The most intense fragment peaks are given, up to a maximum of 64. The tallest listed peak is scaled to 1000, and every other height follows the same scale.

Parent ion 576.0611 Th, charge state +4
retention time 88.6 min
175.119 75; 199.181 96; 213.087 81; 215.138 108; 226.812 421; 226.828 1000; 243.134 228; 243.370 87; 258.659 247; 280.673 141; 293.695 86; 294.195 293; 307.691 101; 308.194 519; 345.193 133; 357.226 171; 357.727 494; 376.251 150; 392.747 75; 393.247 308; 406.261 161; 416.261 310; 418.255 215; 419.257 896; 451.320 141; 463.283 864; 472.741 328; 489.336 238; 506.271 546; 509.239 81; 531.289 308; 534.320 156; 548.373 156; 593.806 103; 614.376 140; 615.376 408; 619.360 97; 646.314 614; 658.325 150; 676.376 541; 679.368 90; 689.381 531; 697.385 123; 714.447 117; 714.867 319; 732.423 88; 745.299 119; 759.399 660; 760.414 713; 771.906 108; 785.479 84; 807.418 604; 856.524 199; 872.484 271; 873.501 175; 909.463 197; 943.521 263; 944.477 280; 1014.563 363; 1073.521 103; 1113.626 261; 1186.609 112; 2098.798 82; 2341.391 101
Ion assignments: [(463.283, "b2"), (760.414, "b5"), (807.418, "y7"), (506.271, "y4"), (676.376, "y6"), (689.381, "b4"), (472.741, "y8(2+)"), (714.867, "y12(2+)"), (944.477, "y8"), (873.501, "b6"), (406.261, "b1"), (658.325, "y11(2+)"), (1186.609, "y10"), (1073.521, "y9"), (593.806, "y10(2+)"), (619.360, "y5"), (732.423, "a5"), (175.119, "y1")]
Match: [+304.2071]-TGPEAILELEHMGLPFSR (0.99)
Monoisotopic mass: 2300.2159 Da
Intensity explained: 34%
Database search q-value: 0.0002
Precursor neutral mass: 2300.215 Da

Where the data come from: Digestion protease: trypsin. Note that the instrument was Orbitrap Fusion Lumos.